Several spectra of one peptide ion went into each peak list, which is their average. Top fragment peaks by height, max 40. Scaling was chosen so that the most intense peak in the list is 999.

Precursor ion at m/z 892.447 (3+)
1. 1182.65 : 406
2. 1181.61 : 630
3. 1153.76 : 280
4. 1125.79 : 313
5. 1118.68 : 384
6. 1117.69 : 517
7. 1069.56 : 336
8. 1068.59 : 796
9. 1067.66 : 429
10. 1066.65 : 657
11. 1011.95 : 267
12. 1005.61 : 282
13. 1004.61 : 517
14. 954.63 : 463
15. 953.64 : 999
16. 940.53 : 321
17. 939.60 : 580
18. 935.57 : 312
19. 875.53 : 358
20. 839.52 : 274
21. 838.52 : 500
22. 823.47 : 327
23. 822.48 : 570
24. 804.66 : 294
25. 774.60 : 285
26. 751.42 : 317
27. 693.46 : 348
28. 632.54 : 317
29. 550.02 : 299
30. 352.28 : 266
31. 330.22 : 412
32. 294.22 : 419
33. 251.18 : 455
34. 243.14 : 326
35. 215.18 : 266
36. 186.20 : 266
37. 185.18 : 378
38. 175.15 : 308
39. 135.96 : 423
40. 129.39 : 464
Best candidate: LHTILDEMISGGQVIETSSEQIM[+15.9949]K
Match confidence: high
Molecular formula: C113H191N29O41S2 | Calculated mass: 2674.3194 Da | Explained intensity: 61% | Residues the ladder does not order: L1-H2, I4-D6, S10-V14, S19-I22, M23-K24
Peak identities:
251.18	b2
294.22	y2
352.28	b3
693.46	b6
751.42	y6
804.66	b15 2+
822.48	b7
823.47	b7 M+1
838.52	y7
839.52	y7 M+1
935.57	b8-H2O
939.60	y8
940.53	y8 M+1
953.64	b8
954.63	b8 M+1
1066.65	b9
1067.66	b9 M+1
1068.59	y9
1069.56	y9 M+1
1153.76	b10 or y21-H2O 2+
1181.61	y10
1182.65	y10 M+1

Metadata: The material is from Zea mays. Fragment ions were generated by HCD. Fragments were measured at unit resolution, so match them within 0.5 m/z.